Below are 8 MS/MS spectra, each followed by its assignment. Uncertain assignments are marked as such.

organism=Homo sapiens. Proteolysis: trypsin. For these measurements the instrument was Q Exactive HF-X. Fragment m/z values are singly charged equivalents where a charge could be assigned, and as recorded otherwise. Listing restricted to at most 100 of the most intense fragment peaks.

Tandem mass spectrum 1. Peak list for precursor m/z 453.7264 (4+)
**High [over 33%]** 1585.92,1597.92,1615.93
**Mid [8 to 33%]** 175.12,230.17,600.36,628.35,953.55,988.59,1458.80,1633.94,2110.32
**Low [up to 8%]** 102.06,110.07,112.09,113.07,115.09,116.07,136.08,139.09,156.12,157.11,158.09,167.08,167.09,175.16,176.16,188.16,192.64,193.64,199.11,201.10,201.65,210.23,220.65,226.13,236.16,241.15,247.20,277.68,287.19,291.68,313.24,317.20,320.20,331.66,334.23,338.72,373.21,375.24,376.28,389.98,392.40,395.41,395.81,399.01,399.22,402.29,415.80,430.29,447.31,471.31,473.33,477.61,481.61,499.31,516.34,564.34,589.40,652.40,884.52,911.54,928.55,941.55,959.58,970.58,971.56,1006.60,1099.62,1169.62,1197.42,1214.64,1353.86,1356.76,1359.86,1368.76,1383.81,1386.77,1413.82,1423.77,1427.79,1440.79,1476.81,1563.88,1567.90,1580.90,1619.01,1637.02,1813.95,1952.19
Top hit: (+229.16)-SIS(+79.97)ESS(+79.97)RSGK(+229.16)R (toss-up, 50%); else (+229.16)-SIS(+79.97)ES(+79.97)SRSGK(+229.16)R (long shot, 30%); else (+229.16)-SIS(+79.97)ESSRS(+79.97)GK(+229.16)R (long shot, 5%)
Positional isomers that this scan does not fully resolve.
Measured neutral mass: 1810.876 Da
Assignments (best match): immonium E (102.06), immonium R-NH3 (112.09), y1-H2O+ (157.11), y1-NH3+ (158.09), y1+ (175.12), tag ion (230.17), b1+ (317.20), y4++ (338.72), a2+ (402.29), b2+ (430.29), b3-H3PO4+ (499.31), y3+ (589.40), b4-H3PO4+ (628.35), y7-H3PO4+ (988.59)

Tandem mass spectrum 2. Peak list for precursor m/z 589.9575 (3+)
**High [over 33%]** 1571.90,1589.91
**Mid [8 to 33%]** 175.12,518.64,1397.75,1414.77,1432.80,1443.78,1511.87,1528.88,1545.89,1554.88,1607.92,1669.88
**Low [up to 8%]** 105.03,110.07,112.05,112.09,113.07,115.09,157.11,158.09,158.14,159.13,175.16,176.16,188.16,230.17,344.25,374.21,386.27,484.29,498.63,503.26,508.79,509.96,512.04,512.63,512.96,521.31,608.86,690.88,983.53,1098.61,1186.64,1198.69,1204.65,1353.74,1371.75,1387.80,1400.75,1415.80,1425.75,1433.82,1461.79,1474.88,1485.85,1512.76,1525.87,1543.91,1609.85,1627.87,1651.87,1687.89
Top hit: (+229.16)-RTS(+79.97)SK(+229.16)S(+79.97)EAGAR (toss-up, 40%); else (+229.16)-RT(+79.97)SSK(+229.16)S(+79.97)EAGAR (long shot, 25%); else (+229.16)-RTS(+79.97)S(+79.97)K(+229.16)SEAGAR (long shot, 10%); else (+229.16)-RT(+79.97)SS(+79.97)K(+229.16)SEAGAR (long shot, 10%)
Positional isomers that this scan does not fully resolve.
Measured neutral mass: 1766.851 Da
Assignments (best match): immonium R-NH3 (112.09), y1-H2O+ (157.11), y1-NH3+ (158.09), y1+ (175.12), tag ion (230.17), y4+ (374.21), b1+ (386.27), y5+ (503.26), y8-H3PO4++ (508.79), b5+ (1098.61)

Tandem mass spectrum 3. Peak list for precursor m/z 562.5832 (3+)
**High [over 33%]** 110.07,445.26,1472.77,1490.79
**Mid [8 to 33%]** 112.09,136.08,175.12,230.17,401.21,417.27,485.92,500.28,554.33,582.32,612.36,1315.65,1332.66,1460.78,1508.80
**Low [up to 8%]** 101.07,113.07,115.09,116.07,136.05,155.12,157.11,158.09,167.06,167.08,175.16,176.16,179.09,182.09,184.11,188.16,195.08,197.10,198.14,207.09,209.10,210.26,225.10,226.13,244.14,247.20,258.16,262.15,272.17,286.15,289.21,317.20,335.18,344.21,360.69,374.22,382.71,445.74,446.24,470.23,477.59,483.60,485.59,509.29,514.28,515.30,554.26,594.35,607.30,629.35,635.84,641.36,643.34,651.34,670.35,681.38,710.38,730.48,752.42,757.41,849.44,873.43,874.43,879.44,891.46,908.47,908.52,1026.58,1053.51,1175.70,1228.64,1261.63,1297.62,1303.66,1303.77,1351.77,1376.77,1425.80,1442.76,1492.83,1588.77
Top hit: (+229.16)-SGAHSS(+79.97)AS(+79.97)PPRSR (likely, 75%); else (+229.16)-SGAHS(+79.97)SAS(+79.97)PPRSR (long shot, 25%)
Positional isomers that this scan does not fully resolve.
Measured neutral mass: 1684.728 Da
Assignments (best match): immonium H (110.07), immonium R-NH3 (112.09), y1-H2O+ (157.11), y1-NH3+ (158.09), y1+ (175.12), tag ion (230.17), y2-H2O+ (244.14), y4++ (258.16), y2+ (262.15), a1+ (289.21), b1+ (317.20), b5++ (335.18), b2+ (374.22), a3+ (417.27), b3+ (445.26), y4+ (515.30), a4+ (554.33), b4+ (582.32), y5-H2O+ (594.35), y5+ (612.36), b5-H2O+ (651.34), y6-H3PO4+ (681.38), y7-H3PO4+ (752.42)

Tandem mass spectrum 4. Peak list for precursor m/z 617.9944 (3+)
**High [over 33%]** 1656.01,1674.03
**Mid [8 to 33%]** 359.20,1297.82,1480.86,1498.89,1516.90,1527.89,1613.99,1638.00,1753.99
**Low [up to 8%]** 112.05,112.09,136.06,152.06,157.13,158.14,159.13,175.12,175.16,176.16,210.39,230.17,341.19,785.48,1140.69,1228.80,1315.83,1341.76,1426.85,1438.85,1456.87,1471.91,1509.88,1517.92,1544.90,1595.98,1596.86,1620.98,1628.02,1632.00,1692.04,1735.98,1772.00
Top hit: (+229.16)-S(+79.97)K(+229.16)QSK(+229.16)S(+79.97)PSR (toss-up, 40%); else (+229.16)-SK(+229.16)QS(+79.97)K(+229.16)S(+79.97)PSR (toss-up, 40%)
Positional isomers that this scan does not fully resolve.
Measured neutral mass: 1850.961 Da
Assignments (best match): immonium R-NH3 (112.09), y1+ (175.12), tag ion (230.17), y3-H2O+ (341.19), y3+ (359.20), y5-H3PO4+ (785.48), b5-H3PO4+ (1228.80)

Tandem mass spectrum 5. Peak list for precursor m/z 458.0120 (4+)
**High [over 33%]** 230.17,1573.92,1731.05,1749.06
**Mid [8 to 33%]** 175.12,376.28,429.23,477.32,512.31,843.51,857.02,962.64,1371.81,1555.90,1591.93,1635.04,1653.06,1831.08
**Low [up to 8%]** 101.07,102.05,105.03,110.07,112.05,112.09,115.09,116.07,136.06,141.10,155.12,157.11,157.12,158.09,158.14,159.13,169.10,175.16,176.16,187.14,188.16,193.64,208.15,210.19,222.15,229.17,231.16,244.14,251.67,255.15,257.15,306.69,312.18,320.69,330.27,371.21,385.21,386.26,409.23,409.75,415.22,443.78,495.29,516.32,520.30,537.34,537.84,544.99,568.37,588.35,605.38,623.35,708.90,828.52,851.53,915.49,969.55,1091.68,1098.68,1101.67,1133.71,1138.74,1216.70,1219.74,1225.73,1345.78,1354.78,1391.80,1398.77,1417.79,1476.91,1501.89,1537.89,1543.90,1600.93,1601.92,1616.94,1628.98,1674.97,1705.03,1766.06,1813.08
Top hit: (+229.16)-RGS(+79.97)QEK(+229.16)QTK(+229.16) (very likely, 90%)
Measured neutral mass: 1828.019 Da
Assignments: immonium Q (101.07), immonium E (102.05), immonium R-NH3 (112.09), b1++ (193.64), b2++ (222.15), tag ion (230.17), b4-H3PO4++ (320.69), y1+ (376.28), b5-H3PO4++ (385.21), y2+ (477.32), b3-H3PO4+ (512.31), y5-H2O++ (537.34), y5-NH3++ (537.84), y3-NH3+ (588.35), y3+ (605.38), y4+ (962.64), y5+ (1091.68), y6+ (1219.74), y8-H3PO4+ (1345.78)

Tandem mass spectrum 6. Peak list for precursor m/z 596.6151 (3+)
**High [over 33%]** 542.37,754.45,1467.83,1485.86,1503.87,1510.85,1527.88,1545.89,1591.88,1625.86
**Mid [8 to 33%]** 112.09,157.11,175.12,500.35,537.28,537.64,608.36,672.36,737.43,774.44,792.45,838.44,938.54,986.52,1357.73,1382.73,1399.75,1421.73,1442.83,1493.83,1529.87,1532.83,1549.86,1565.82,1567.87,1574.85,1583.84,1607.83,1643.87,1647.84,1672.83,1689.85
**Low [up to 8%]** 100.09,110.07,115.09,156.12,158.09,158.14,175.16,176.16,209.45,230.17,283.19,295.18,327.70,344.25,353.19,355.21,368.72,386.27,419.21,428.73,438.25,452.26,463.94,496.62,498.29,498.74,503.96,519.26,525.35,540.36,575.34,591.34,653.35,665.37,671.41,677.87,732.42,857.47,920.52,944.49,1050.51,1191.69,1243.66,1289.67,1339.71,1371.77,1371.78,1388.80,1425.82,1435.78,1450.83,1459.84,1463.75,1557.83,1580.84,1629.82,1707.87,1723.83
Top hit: (+229.16)-RRET(+79.97)PS(+79.97)PRPM(+15.99)R (very likely, 90%)
Measured neutral mass: 1786.823 Da
Assignments: immonium R-NH3 (112.09), y1-H2O+ (157.11), y1-NH3+ (158.09), y1+ (175.12), tag ion (230.17), b3-NH3++ (327.70), y3-CH4SO+ (355.21), b1+ (386.27), y3+ (419.21), b2-NH3+ (525.35), b2+ (542.37), y5-CH4SO+ (608.36), b3+ (671.41), y5+ (672.36), b4-H3PO4+ (754.45), y7-H3PO4+ (838.44)

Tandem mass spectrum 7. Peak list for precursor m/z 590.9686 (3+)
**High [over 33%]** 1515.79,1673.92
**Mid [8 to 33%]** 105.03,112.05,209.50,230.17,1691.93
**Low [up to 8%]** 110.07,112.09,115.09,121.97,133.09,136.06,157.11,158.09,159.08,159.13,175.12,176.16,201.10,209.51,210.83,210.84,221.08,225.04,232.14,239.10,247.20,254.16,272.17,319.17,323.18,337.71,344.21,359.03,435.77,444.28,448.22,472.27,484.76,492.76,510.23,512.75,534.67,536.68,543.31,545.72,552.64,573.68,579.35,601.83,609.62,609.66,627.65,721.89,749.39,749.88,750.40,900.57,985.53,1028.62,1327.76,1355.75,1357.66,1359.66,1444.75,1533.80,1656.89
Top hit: (+229.16)-NQAK(+229.16)QQS(+79.97)ESGR (very likely, 90%)
Measured neutral mass: 1769.884 Da
Assignments: immonium R-NH3 (112.09), y1-H2O+ (157.11), y1-NH3+ (158.09), y1+ (175.12), tag ion (230.17), y2+ (232.14), y3+ (319.17), b1+ (344.21), a2+ (444.28), y4+ (448.22), b2+ (472.27), b3+ (543.31), b4+ (900.57), b5+ (1028.62)

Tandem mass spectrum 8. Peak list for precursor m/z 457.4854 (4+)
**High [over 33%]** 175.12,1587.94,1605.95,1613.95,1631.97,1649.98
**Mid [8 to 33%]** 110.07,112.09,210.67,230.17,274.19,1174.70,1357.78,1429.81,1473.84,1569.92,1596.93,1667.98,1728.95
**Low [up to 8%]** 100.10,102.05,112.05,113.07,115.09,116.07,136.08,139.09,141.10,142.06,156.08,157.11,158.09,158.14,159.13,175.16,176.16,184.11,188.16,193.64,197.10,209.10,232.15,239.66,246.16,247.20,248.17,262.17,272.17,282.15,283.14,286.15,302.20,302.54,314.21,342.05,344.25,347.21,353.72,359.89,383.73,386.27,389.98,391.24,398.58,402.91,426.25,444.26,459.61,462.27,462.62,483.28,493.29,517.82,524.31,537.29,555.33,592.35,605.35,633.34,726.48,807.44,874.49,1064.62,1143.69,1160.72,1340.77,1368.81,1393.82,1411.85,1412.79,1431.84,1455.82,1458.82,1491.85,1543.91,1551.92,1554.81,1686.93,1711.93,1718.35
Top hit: (+229.16)-RHS(+79.97)K(+229.16)T(+79.97)HTSVR (likely, 70%); else (+229.16)-RHS(+79.97)K(+229.16)THT(+79.97)SVR (long shot, 5%)
Positional isomers that this scan does not fully resolve.
Measured neutral mass: 1825.912 Da
Assignments (best match): immonium H (110.07), immonium R-NH3 (112.09), y1-H2O+ (157.11), y1-NH3+ (158.09), y1+ (175.12), b1++ (193.64), tag ion (230.17), b2++ (262.17), y2+ (274.19), b1+ (386.27), y4-H2O+ (444.26), y4+ (462.27), b3-H3PO4+ (592.35)